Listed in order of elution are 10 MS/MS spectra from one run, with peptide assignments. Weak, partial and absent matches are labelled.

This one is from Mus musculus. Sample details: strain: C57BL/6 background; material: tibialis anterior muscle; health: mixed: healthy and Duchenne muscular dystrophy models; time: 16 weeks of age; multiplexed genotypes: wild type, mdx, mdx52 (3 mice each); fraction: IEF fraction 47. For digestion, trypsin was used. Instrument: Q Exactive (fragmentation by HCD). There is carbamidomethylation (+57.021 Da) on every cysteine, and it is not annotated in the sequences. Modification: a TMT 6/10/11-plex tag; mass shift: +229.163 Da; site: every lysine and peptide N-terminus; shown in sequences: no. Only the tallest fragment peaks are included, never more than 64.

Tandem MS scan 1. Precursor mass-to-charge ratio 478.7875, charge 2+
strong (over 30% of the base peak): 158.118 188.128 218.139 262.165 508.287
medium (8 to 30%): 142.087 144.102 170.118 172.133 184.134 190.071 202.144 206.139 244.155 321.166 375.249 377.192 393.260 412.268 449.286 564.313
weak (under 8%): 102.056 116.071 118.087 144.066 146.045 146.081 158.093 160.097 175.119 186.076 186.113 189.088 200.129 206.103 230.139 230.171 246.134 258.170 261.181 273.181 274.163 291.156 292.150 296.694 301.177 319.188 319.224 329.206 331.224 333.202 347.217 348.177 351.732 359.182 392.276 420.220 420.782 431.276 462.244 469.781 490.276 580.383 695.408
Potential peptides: no peptide assigned

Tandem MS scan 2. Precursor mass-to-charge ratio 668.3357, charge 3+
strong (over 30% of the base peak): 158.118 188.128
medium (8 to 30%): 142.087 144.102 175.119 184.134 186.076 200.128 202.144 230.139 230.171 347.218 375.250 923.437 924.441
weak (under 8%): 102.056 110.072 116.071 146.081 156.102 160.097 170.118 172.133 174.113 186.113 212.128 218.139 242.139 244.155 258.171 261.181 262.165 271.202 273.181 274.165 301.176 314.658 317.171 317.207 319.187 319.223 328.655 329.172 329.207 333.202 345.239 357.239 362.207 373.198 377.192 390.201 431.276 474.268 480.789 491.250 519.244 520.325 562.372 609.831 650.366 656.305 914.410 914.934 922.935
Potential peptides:
1. CEHEEEKEGLER - probable
Calculated mass: 2001.9831 Da
Matched intensity: 14%
Bond coverage: 7 of 11
Order taken from the database: K7-E8, G9-E11
Matched peaks:
immonium E 102.056
immonium H 110.072
y1+ 175.119
whole tag 230.171
b3++ 328.655
a1+ 362.207
b1+ 390.201
y4+ 474.268
y6++ 480.789
a2+ 491.250
b2+ 519.244
y8++ 609.831
b3+ 656.305

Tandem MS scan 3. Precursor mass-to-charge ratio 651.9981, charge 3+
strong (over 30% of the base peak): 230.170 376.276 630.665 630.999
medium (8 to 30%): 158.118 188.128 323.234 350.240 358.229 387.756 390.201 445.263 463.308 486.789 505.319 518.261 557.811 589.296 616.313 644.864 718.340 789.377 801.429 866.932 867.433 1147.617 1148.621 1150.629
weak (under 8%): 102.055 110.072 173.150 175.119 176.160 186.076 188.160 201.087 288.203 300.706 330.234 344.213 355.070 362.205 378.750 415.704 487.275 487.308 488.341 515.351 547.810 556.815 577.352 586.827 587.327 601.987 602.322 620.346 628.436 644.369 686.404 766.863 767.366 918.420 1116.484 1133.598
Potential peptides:
1. CQAEAEM(ox)DEIRK - confident
Calculated mass: 1952.9701 Da
Matched intensity: 52%
Bond coverage: 9 of 11
Order taken from the database: M7-D8, I10-R11
Matched peaks:
immonium E 102.055
whole tag 230.170
y3++ 323.234
a1+ 362.205
y1+ 376.276
y4-H2O++ 378.750
y4++ 387.756
b1+ 390.201
y2-NH3+ 515.351
b2+ 518.261
b3+ 589.296
y3-NH3+ 628.436
parent-CH4SO+++ 630.665
parent-CH4SO+++ isotope 630.999
b4+ 718.340
b5+ 789.377
b6+ 918.420
b8-CH4SO+ 1116.484

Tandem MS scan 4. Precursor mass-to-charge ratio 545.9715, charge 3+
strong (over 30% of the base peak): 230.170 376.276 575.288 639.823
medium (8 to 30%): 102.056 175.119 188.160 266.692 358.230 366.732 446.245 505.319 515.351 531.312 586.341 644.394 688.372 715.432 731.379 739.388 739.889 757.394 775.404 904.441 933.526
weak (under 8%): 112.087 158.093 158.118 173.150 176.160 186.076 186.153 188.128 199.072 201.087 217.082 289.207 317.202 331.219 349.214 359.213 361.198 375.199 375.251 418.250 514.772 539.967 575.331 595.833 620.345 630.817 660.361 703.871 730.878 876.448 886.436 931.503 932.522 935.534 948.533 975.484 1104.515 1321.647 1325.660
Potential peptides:
1. SEELSEAERK - confident
Calculated mass: 1634.8881 Da
Matched intensity: 62%
Bond coverage: 9 of 9
Order taken from the database: none
Matched peaks:
immonium E 102.056
immonium R-NH3 112.087
SE-H2O internal 199.072
EA internal 201.087
SE internal 217.082
whole tag 230.170
y2++ 266.692
a1+ 289.207
b1+ 317.202
y4++ 366.732
y1+ 376.276
a2+ 418.250
b2+ 446.245
y2-NH3+ 515.351
y7++ 531.312
parent-H2O+++ 539.967
b3+ 575.288
y8++ 595.833
b9++ 630.817
y3-NH3+ 644.394
y9++ 660.361
b4+ 688.372
y4-NH3+ 715.432
b5-H2O+ 757.394
b5+ 775.404
a6+ 876.448
b6-H2O+ 886.436
b6+ 904.441
y6-NH3+ 931.503
y6+ 948.533
b7+ 975.484

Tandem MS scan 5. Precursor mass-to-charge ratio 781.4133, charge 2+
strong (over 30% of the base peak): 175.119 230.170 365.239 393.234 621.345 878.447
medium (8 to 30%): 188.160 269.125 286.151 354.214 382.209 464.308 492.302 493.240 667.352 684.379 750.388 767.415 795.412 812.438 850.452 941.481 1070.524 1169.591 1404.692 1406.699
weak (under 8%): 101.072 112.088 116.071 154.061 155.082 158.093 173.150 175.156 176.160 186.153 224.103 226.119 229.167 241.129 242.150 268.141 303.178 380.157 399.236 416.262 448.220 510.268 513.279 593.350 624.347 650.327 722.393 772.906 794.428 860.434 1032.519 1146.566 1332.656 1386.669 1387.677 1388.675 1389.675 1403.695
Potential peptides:
1. YVEEQPGNLQR - confident
Calculated mass: 1560.8099 Da
Matched intensity: 76%
Bond coverage: 9 of 10
Order taken from the database: P6-G7
Matched peaks:
immonium Q 101.072
immonium R-NH3 112.088
PG internal 155.082
y1-NH3+ 158.093
y1+ 175.119
QP internal 226.119
whole tag 230.170
LQ internal 242.150
PGN internal 269.125
y2-NH3+ 286.151
y2+ 303.178
a1+ 365.239
PGNL internal 382.209
b1+ 393.234
y3-NH3+ 399.236
y3+ 416.262
a2+ 464.308
b2+ 492.302
PGNLQ internal 510.268
y4-NH3+ 513.279
a3+ 593.350
b3+ 621.345
y6-NH3+ 667.352
y6+ 684.379
a4+ 722.393
b4+ 750.388
parent-NH3++ 772.906
y7-NH3+ 795.412
y7+ 812.438
a5+ 850.452
b5-H2O+ 860.434
b5+ 878.447
y8+ 941.481
b7+ 1032.519
y9+ 1070.524
b8+ 1146.566
y10+ 1169.591

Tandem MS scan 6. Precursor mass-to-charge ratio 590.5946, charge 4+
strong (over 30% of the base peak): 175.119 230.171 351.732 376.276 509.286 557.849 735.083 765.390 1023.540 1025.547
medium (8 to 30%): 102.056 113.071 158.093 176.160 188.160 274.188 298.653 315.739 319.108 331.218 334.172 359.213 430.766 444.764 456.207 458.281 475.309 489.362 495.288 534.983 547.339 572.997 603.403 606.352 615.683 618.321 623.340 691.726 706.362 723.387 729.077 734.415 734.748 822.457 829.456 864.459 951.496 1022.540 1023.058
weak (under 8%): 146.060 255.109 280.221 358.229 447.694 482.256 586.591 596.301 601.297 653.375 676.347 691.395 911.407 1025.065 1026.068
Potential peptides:
1. KDGEEIDKNQINIR - confident
Calculated mass: 2358.3476 Da
Matched intensity: 42%
Bond coverage: 10 of 13
Order taken from the database: K1-D2, G3-E4, I6-D7
Matched peaks:
immonium E 102.056
y1-NH3+ 158.093
y1+ 175.119
whole tag 230.171
b2++ 351.732
b4++ 444.764
b5++ 509.286
b8+++ 534.983
y7++ 557.849
b9+++ 572.997
y8-H2O++ 606.352
b10+++ 615.683
b7++ 623.340
b11+++ 653.375
b12+++ 691.395
b12+++ isotope 691.726
y12++ 829.456

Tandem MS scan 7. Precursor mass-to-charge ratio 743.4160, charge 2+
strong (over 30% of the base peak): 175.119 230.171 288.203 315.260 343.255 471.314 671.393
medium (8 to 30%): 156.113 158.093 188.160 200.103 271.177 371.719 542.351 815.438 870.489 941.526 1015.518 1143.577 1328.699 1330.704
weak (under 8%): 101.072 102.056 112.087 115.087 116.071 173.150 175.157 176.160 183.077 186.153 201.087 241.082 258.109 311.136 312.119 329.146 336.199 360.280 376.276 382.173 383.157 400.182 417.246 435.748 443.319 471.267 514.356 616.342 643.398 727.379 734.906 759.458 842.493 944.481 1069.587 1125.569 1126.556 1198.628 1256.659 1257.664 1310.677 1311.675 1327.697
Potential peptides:
1. LQAEAQAQELR - confident
Calculated mass: 1484.8150 Da
Matched intensity: 78%
Bond coverage: 9 of 10
Order taken from the database: A5-Q6
Matched peaks:
immonium Q 101.072
immonium E 102.056
immonium R-NH3 112.087
y1-NH3+ 158.093
y1+ 175.119
AE-H2O internal 183.077
QA internal 200.103
AE internal 201.087
whole tag 230.171
QE internal 258.109
y2-NH3+ 271.177
y2+ 288.203
QAE-H2O internal 311.136
a1+ 315.260
QAE internal 329.146
b1+ 343.255
QAEA internal 400.182
y3+ 417.246
a2+ 443.319
b2+ 471.314
a3+ 514.356
b3+ 542.351
y5+ 616.342
a4+ 643.398
b4+ 671.393
y6-NH3+ 727.379
parent-NH3++ 734.906
y7+ 815.438
a6+ 842.493
b6+ 870.489
b7+ 941.526
y8+ 944.481
y9+ 1015.518
b8+ 1069.587
y10-H2O+ 1125.569
y10-NH3+ 1126.556
y10+ 1143.577
b9+ 1198.628

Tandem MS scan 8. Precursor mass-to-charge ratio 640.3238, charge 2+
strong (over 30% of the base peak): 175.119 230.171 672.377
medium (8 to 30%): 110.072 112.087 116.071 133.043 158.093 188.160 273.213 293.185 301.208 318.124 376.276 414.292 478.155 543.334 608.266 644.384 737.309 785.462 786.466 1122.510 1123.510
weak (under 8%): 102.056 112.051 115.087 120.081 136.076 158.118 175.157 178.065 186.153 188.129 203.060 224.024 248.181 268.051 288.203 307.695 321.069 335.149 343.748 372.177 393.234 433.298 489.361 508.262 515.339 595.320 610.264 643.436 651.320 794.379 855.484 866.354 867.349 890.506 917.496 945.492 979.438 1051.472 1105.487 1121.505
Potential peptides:
1. ALEELCCR - confident
Calculated mass: 1278.6263 Da
Matched intensity: 60%
Bond coverage: 7 of 7
Order taken from the database: none
Matched peaks:
immonium E 102.056
immonium R-NH3 112.087
immonium C(cam) 133.043
y1-NH3+ 158.093
y1+ 175.119
whole tag 230.171
a1+ 273.213
b1+ 301.208
y2-NH3+ 318.124
y2+ 335.149
LEE internal 372.177
b2+ 414.292
y3-NH3+ 478.155
a3+ 515.339
b3+ 543.334
y4+ 608.266
a4+ 644.384
b4+ 672.377
y5+ 737.309
b5+ 785.462
y6+ 866.354
a6+ 917.496
b6+ 945.492
y7+ 979.438

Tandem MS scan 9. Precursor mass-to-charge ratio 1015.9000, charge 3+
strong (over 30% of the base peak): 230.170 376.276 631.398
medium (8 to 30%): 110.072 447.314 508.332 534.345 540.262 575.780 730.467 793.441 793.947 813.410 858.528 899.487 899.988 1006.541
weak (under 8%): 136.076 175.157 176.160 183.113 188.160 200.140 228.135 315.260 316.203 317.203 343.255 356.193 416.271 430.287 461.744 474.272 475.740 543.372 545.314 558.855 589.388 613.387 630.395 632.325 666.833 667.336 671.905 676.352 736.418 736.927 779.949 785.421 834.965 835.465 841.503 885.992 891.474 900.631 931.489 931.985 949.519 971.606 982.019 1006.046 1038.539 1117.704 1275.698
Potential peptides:
1. LSLKDTPEENM(ox)EVNIQVPSAK - confident
Calculated mass: 3044.6672 Da
Matched intensity: 63%
Bond coverage: 17 of 20
Order taken from the database: P7-E8, M11-E12, V13-N14
Matched peaks:
NI-CO internal 200.140
NI internal 228.135
whole tag 230.170
a1+ 315.260
y4++ 316.203
b1+ 343.255
NIQ internal 356.193
y1+ 376.276
b2+ 430.287
y2+ 447.314
b5++ 508.332
y3+ 534.345
b3+ 543.372
b6++ 558.855
y4-H2O+ 613.387
y4+ 631.398
b8++ 671.905
y5+ 730.467
b9++ 736.418
b9++ isotope 736.927
b10++ 793.441
b10++ isotope 793.947
y6-NH3+ 841.503
y6+ 858.528
b4+ 900.631
b12++ 931.489
b12++ isotope 931.985
y7+ 971.606

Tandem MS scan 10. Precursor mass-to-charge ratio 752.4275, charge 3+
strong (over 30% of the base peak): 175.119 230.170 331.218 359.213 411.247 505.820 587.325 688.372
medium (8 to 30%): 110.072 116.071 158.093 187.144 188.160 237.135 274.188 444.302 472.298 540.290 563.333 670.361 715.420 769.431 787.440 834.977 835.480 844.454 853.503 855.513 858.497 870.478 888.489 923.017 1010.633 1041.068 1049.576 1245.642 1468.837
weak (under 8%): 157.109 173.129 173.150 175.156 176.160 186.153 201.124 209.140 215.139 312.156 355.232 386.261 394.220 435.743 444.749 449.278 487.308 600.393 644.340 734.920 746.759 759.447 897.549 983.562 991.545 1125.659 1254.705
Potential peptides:
1. ELDTVTLEDIKEHVR - confident
Calculated mass: 2254.2575 Da
Matched intensity: 87%
Bond coverage: 14 of 14
Order taken from the database: none
Matched peaks:
immonium H 110.072
y1-H2O+ 157.109
y1-NH3+ 158.093
TV-CO internal 173.129
y1+ 175.119
TL-CO internal 187.144
TV internal 201.124
HV-CO internal 209.140
TL internal 215.139
whole tag 230.170
HV internal 237.135
y2+ 274.188
a1+ 331.218
b1+ 359.213
y3-NH3+ 394.220
y3+ 411.247
a2+ 444.302
y5++ 449.278
b2+ 472.298
KE internal 487.308
y6++ 505.820
y4+ 540.290
y7++ 563.333
b3+ 587.325
IKE internal 600.393
b4-H2O+ 670.361
b4+ 688.372
EDIK internal 715.420
y10++ 734.920
parent-NH3+++ 746.759
a5+ 759.447
b5-H2O+ 769.431
b5+ 787.440
y12++ 834.977
y12++ isotope 835.480
b11++ 858.497
b6-H2O+ 870.478
b6+ 888.489
y5+ 897.549
b12++ 923.017
b7-H2O+ 983.562
b13++ 991.545
y6+ 1010.633
y7+ 1125.659
b9+ 1245.642
y8+ 1254.705
y10+ 1468.837